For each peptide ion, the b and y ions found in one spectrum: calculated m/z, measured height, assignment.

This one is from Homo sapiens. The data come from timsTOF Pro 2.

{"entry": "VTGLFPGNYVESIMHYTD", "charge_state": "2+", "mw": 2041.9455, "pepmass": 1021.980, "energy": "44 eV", "msms": [
  {"mz": 235.092, "intensity": 71, "label": "y_2"},
  {"mz": 258.145, "intensity": 65, "label": "b_3"},
  {"mz": 371.229, "intensity": 77, "label": "b_4"},
  {"mz": 398.156, "intensity": 33, "label": "y_3"},
  {"mz": 518.297, "intensity": 100, "label": "b_5"},
  {"mz": 535.215, "intensity": 35, "label": "y_4"},
  {"mz": 615.350, "intensity": 35, "label": "b_6"},
  {"mz": 666.255, "intensity": 14, "label": "y_5"},
  {"mz": 949.478, "intensity": 14, "label": "b_9"},
  {"mz": 1048.546, "intensity": 14, "label": "b_10"},
  {"mz": 1094.482, "intensity": 83, "label": "y_9"},
  {"mz": 1177.589, "intensity": 19, "label": "b_11"},
  {"mz": 1257.546, "intensity": 45, "label": "y_10"},
  {"mz": 1371.589, "intensity": 14, "label": "y_11"},
  {"mz": 1525.663, "intensity": 55, "label": "y_13"},
  {"mz": 1672.731, "intensity": 39, "label": "y_14"}
]}

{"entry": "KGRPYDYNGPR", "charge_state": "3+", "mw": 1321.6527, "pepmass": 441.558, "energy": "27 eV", "msms": [
  {"mz": 272.172, "intensity": 42, "label": "y_2"},
  {"mz": 301.674, "intensity": 40, "label": "b_5++"},
  {"mz": 329.193, "intensity": 100, "label": "y_3"},
  {"mz": 342.225, "intensity": 31, "label": "b_3"},
  {"mz": 361.167, "intensity": 23, "label": "y_6++"},
  {"mz": 443.236, "intensity": 87, "label": "y_4"},
  {"mz": 491.225, "intensity": 43, "label": "y_8++"},
  {"mz": 526.251, "intensity": 15, "label": "b_9++"},
  {"mz": 569.275, "intensity": 59, "label": "y_9++"},
  {"mz": 574.778, "intensity": 27, "label": "b_10++"},
  {"mz": 597.786, "intensity": 63, "label": "y_10++"},
  {"mz": 602.341, "intensity": 34, "label": "b_5"},
  {"mz": 606.299, "intensity": 13, "label": "y_5"},
  {"mz": 717.368, "intensity": 13, "label": "b_6"},
  {"mz": 721.326, "intensity": 25, "label": "y_6"},
  {"mz": 884.390, "intensity": 25, "label": "y_7"},
  {"mz": 981.442, "intensity": 17, "label": "y_8"}
]}

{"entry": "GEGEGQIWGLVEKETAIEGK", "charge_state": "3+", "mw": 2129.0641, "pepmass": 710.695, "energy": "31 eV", "msms": [
  {"mz": 244.093, "intensity": 42, "label": "b_3"},
  {"mz": 333.177, "intensity": 52, "label": "y_3"},
  {"mz": 373.135, "intensity": 15, "label": "b_4"},
  {"mz": 374.198, "intensity": 17, "label": "y_7++"},
  {"mz": 430.157, "intensity": 7, "label": "b_5"},
  {"mz": 438.245, "intensity": 52, "label": "y_8++"},
  {"mz": 446.261, "intensity": 7, "label": "y_4"},
  {"mz": 502.767, "intensity": 51, "label": "y_9++"},
  {"mz": 517.298, "intensity": 25, "label": "y_5"},
  {"mz": 552.301, "intensity": 13, "label": "y_10++"},
  {"mz": 558.215, "intensity": 8, "label": "b_6"},
  {"mz": 608.843, "intensity": 8, "label": "y_11++"},
  {"mz": 618.346, "intensity": 7, "label": "y_6"},
  {"mz": 637.354, "intensity": 15, "label": "y_12++"},
  {"mz": 671.299, "intensity": 15, "label": "b_7"},
  {"mz": 692.349, "intensity": 15, "label": "b_13++"},
  {"mz": 730.393, "intensity": 77, "label": "y_13++"},
  {"mz": 747.388, "intensity": 15, "label": "y_7"},
  {"mz": 786.935, "intensity": 44, "label": "y_14++"},
  {"mz": 850.965, "intensity": 18, "label": "y_15++"},
  {"mz": 857.379, "intensity": 15, "label": "b_8"},
  {"mz": 875.483, "intensity": 26, "label": "y_8"},
  {"mz": 879.475, "intensity": 100, "label": "y_16++"},
  {"mz": 943.997, "intensity": 20, "label": "y_17++"},
  {"mz": 972.507, "intensity": 89, "label": "y_18++"},
  {"mz": 1004.526, "intensity": 15, "label": "y_9"},
  {"mz": 1027.484, "intensity": 31, "label": "b_10"},
  {"mz": 1103.594, "intensity": 28, "label": "y_10"},
  {"mz": 1273.700, "intensity": 24, "label": "y_12"},
  {"mz": 1459.779, "intensity": 15, "label": "y_13"},
  {"mz": 1572.863, "intensity": 7, "label": "y_14"}
]}

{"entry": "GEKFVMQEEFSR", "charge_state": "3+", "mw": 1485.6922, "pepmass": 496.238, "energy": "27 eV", "msms": [
  {"mz": 262.151, "intensity": 11, "label": "y_2"},
  {"mz": 315.166, "intensity": 53, "label": "b_3"},
  {"mz": 409.219, "intensity": 39, "label": "y_3"},
  {"mz": 462.235, "intensity": 58, "label": "b_4"},
  {"mz": 538.262, "intensity": 59, "label": "y_4"},
  {"mz": 561.303, "intensity": 100, "label": "b_5"},
  {"mz": 650.821, "intensity": 10, "label": "y_10++"},
  {"mz": 667.305, "intensity": 29, "label": "y_5"},
  {"mz": 692.344, "intensity": 35, "label": "b_6"},
  {"mz": 795.363, "intensity": 25, "label": "y_6"}
]}

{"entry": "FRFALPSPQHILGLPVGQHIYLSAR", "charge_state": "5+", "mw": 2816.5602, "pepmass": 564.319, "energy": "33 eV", "msms": [
  {"mz": 333.188, "intensity": 89, "label": "y_3"},
  {"mz": 522.282, "intensity": 100, "label": "b_4"},
  {"mz": 572.317, "intensity": 89, "label": "y_10++"},
  {"mz": 609.336, "intensity": 100, "label": "y_5"},
  {"mz": 635.366, "intensity": 41, "label": "b_5"},
  {"mz": 722.420, "intensity": 37, "label": "y_6"},
  {"mz": 1240.680, "intensity": 41, "label": "y_11"}
]}

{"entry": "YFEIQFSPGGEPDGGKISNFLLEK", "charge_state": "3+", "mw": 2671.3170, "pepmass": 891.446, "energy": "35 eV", "msms": [
  {"mz": 311.139, "intensity": 65, "label": "b_2"},
  {"mz": 389.239, "intensity": 26, "label": "y_3"},
  {"mz": 440.182, "intensity": 100, "label": "b_3"},
  {"mz": 553.266, "intensity": 49, "label": "b_4"},
  {"mz": 574.837, "intensity": 69, "label": "y_10++"},
  {"mz": 681.324, "intensity": 27, "label": "b_5"},
  {"mz": 709.388, "intensity": 14, "label": "y_13++"},
  {"mz": 763.435, "intensity": 13, "label": "y_6"},
  {"mz": 828.393, "intensity": 12, "label": "b_6"},
  {"mz": 850.467, "intensity": 48, "label": "y_7"},
  {"mz": 879.457, "intensity": 12, "label": "y_17++"},
  {"mz": 922.973, "intensity": 11, "label": "y_18++"},
  {"mz": 963.551, "intensity": 49, "label": "y_8"},
  {"mz": 996.507, "intensity": 13, "label": "y_19++"},
  {"mz": 1012.477, "intensity": 25, "label": "b_8"},
  {"mz": 1060.537, "intensity": 37, "label": "y_20++"},
  {"mz": 1117.079, "intensity": 64, "label": "y_21++"},
  {"mz": 1142.550, "intensity": 40, "label": "b_21++"},
  {"mz": 1181.600, "intensity": 69, "label": "y_22++"},
  {"mz": 1205.689, "intensity": 26, "label": "y_11"},
  {"mz": 1255.563, "intensity": 59, "label": "b_11"}
]}

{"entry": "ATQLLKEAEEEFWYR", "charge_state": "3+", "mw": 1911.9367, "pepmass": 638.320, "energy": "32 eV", "msms": [
  {"mz": 301.151, "intensity": 52, "label": "b_3"},
  {"mz": 336.169, "intensity": 56, "label": "y_4++"},
  {"mz": 338.182, "intensity": 40, "label": "y_2"},
  {"mz": 414.235, "intensity": 71, "label": "b_4"},
  {"mz": 524.262, "intensity": 67, "label": "y_3"},
  {"mz": 557.293, "intensity": 88, "label": "b_10++"},
  {"mz": 671.330, "intensity": 77, "label": "y_4"},
  {"mz": 693.820, "intensity": 48, "label": "y_10++"},
  {"mz": 750.362, "intensity": 46, "label": "y_11++"},
  {"mz": 784.456, "intensity": 81, "label": "b_7"},
  {"mz": 800.373, "intensity": 19, "label": "y_5"},
  {"mz": 806.904, "intensity": 71, "label": "y_12++"},
  {"mz": 855.493, "intensity": 77, "label": "b_8"},
  {"mz": 870.933, "intensity": 100, "label": "y_13++"},
  {"mz": 984.536, "intensity": 48, "label": "b_9"},
  {"mz": 1258.537, "intensity": 44, "label": "y_9"}
]}

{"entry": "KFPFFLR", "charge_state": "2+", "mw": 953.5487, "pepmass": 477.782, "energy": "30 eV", "msms": [
  {"mz": 288.203, "intensity": 17, "label": "y_2"},
  {"mz": 435.271, "intensity": 50, "label": "y_3"},
  {"mz": 582.340, "intensity": 42, "label": "y_4"},
  {"mz": 679.393, "intensity": 100, "label": "y_5"},
  {"mz": 826.461, "intensity": 24, "label": "y_6"}
]}

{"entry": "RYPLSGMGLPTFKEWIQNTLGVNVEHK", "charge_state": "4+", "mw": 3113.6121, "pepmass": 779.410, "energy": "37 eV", "msms": [
  {"mz": 284.172, "intensity": 42, "label": "y_2"},
  {"mz": 320.172, "intensity": 38, "label": "b_2"},
  {"mz": 413.214, "intensity": 73, "label": "y_3"},
  {"mz": 431.716, "intensity": 29, "label": "b_8++"},
  {"mz": 448.253, "intensity": 50, "label": "y_8++"},
  {"mz": 488.258, "intensity": 36, "label": "b_9++"},
  {"mz": 498.777, "intensity": 9, "label": "y_9++"},
  {"mz": 512.283, "intensity": 19, "label": "y_4"},
  {"mz": 536.784, "intensity": 36, "label": "b_10++"},
  {"mz": 555.799, "intensity": 19, "label": "y_10++"},
  {"mz": 587.308, "intensity": 31, "label": "b_11++"},
  {"mz": 617.341, "intensity": 37, "label": "b_5"},
  {"mz": 619.828, "intensity": 36, "label": "y_11++"},
  {"mz": 626.326, "intensity": 43, "label": "y_5"},
  {"mz": 660.842, "intensity": 18, "label": "b_12++"},
  {"mz": 674.362, "intensity": 58, "label": "b_6"},
  {"mz": 676.370, "intensity": 29, "label": "y_12++"},
  {"mz": 725.394, "intensity": 40, "label": "y_6"},
  {"mz": 782.416, "intensity": 44, "label": "y_7"},
  {"mz": 789.411, "intensity": 23, "label": "b_14++"},
  {"mz": 805.403, "intensity": 18, "label": "b_7"},
  {"mz": 862.424, "intensity": 100, "label": "b_8"},
  {"mz": 895.500, "intensity": 75, "label": "y_8"},
  {"mz": 938.993, "intensity": 29, "label": "b_16++"},
  {"mz": 971.513, "intensity": 24, "label": "y_16++"},
  {"mz": 975.508, "intensity": 31, "label": "b_9"},
  {"mz": 996.547, "intensity": 19, "label": "y_9"},
  {"mz": 1022.037, "intensity": 25, "label": "y_17++"},
  {"mz": 1060.043, "intensity": 19, "label": "b_18++"},
  {"mz": 1070.563, "intensity": 20, "label": "y_18++"},
  {"mz": 1110.567, "intensity": 8, "label": "b_19++"},
  {"mz": 1110.590, "intensity": 17, "label": "y_10"},
  {"mz": 1155.616, "intensity": 23, "label": "y_20++"},
  {"mz": 1293.163, "intensity": 9, "label": "y_23++"},
  {"mz": 1302.176, "intensity": 8, "label": "b_23++"},
  {"mz": 1320.677, "intensity": 18, "label": "b_12"},
  {"mz": 1666.855, "intensity": 19, "label": "y_14"}
]}

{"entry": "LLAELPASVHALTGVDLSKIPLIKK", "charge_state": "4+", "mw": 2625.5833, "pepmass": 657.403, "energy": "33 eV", "msms": [
  {"mz": 227.175, "intensity": 49, "label": "b_2"},
  {"mz": 275.208, "intensity": 23, "label": "y_2"},
  {"mz": 298.213, "intensity": 42, "label": "b_3"},
  {"mz": 427.255, "intensity": 43, "label": "b_4"},
  {"mz": 463.823, "intensity": 9, "label": "y_8++"},
  {"mz": 501.376, "intensity": 41, "label": "y_4"},
  {"mz": 520.366, "intensity": 45, "label": "y_9++"},
  {"mz": 540.339, "intensity": 39, "label": "b_5"},
  {"mz": 577.879, "intensity": 81, "label": "y_10++"},
  {"mz": 598.429, "intensity": 97, "label": "y_5"},
  {"mz": 655.924, "intensity": 19, "label": "y_12++"},
  {"mz": 658.882, "intensity": 9, "label": "b_13++"},
  {"mz": 706.448, "intensity": 27, "label": "y_13++"},
  {"mz": 711.513, "intensity": 61, "label": "y_6"},
  {"mz": 762.990, "intensity": 100, "label": "y_14++"},
  {"mz": 794.441, "intensity": 46, "label": "b_16++"},
  {"mz": 798.508, "intensity": 56, "label": "y_15++"},
  {"mz": 839.608, "intensity": 36, "label": "y_7"},
  {"mz": 867.038, "intensity": 27, "label": "y_16++"},
  {"mz": 926.640, "intensity": 9, "label": "y_8"},
  {"mz": 960.088, "intensity": 36, "label": "y_18++"},
  {"mz": 995.607, "intensity": 20, "label": "y_19++"},
  {"mz": 1039.724, "intensity": 33, "label": "y_9"},
  {"mz": 1044.133, "intensity": 87, "label": "y_20++"},
  {"mz": 1100.675, "intensity": 55, "label": "y_21++"},
  {"mz": 1154.751, "intensity": 57, "label": "y_10"},
  {"mz": 1310.841, "intensity": 36, "label": "y_12"},
  {"mz": 1472.847, "intensity": 42, "label": "b_15"},
  {"mz": 1524.972, "intensity": 10, "label": "y_14"}
]}

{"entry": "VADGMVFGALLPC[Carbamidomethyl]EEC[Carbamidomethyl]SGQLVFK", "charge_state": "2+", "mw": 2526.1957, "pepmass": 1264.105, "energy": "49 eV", "msms": [
  {"mz": 294.181, "intensity": 40, "label": "y_2"},
  {"mz": 393.250, "intensity": 47, "label": "y_3"},
  {"mz": 474.202, "intensity": 20, "label": "b_5"},
  {"mz": 573.270, "intensity": 89, "label": "b_6"},
  {"mz": 720.339, "intensity": 53, "label": "b_7"},
  {"mz": 777.360, "intensity": 18, "label": "b_8"},
  {"mz": 848.397, "intensity": 100, "label": "b_9"},
  {"mz": 938.476, "intensity": 36, "label": "y_8"},
  {"mz": 961.481, "intensity": 69, "label": "b_10"},
  {"mz": 1074.565, "intensity": 62, "label": "b_11"},
  {"mz": 1453.645, "intensity": 62, "label": "y_12"},
  {"mz": 1566.729, "intensity": 47, "label": "y_13"}
]}

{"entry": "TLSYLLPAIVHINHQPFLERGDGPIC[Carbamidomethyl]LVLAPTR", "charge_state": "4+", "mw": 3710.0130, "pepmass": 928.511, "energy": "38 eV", "msms": [
  {"mz": 215.139, "intensity": 55, "label": "b_2"},
  {"mz": 302.171, "intensity": 21, "label": "b_3"},
  {"mz": 465.234, "intensity": 12, "label": "b_4"},
  {"mz": 557.341, "intensity": 44, "label": "y_5"},
  {"mz": 578.318, "intensity": 51, "label": "b_5"},
  {"mz": 598.845, "intensity": 81, "label": "y_11++"},
  {"mz": 691.403, "intensity": 35, "label": "b_6"},
  {"mz": 850.978, "intensity": 67, "label": "b_15++"},
  {"mz": 929.524, "intensity": 17, "label": "y_8"},
  {"mz": 972.576, "intensity": 55, "label": "b_9"},
  {"mz": 1006.043, "intensity": 44, "label": "y_18++"},
  {"mz": 1138.602, "intensity": 100, "label": "y_20++"},
  {"mz": 1196.682, "intensity": 11, "label": "y_11"},
  {"mz": 1320.695, "intensity": 59, "label": "y_23++"},
  {"mz": 1426.771, "intensity": 52, "label": "y_25++"},
  {"mz": 1510.816, "intensity": 12, "label": "y_27++"}
]}